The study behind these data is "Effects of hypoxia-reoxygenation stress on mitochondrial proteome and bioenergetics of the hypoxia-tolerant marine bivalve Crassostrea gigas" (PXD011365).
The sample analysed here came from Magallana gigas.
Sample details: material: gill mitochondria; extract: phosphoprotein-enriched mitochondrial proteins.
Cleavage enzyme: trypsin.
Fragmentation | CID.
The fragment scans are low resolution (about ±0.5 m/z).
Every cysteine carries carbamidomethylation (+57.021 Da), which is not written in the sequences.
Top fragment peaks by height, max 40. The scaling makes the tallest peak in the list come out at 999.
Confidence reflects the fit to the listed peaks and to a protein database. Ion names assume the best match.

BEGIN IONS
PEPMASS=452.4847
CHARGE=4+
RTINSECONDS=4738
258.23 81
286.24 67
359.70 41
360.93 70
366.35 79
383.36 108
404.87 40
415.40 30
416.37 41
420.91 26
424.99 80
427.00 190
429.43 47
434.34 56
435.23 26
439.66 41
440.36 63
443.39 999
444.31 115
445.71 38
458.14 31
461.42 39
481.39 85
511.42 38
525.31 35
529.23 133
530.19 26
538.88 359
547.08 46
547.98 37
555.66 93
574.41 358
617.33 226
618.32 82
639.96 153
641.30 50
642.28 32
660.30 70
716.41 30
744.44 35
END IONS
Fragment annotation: {"y7++": 424.99, "y8++ +L": 481.39, "y9++ +D": 538.88, "y10++ +A": 574.41, "y10+++": 383.36, "y11++ +M": 639.96, "y11+++": 427.00, "y15+++": 555.66, "b5": 458.14, "b6 +A": 529.23, "b7 +M": 660.30, "b6 isotope": 530.19}
Best match: AASDIAMADLQPTHPIR (high)
Modified residues: none | Molecular formula: C77H127N23O25S | Precursor error: +0.2 ppm | Matched intensity: 40% | Precursor neutral mass: 1805.910 Da | Residues the ladder does not order: S3-I5, Q11-R17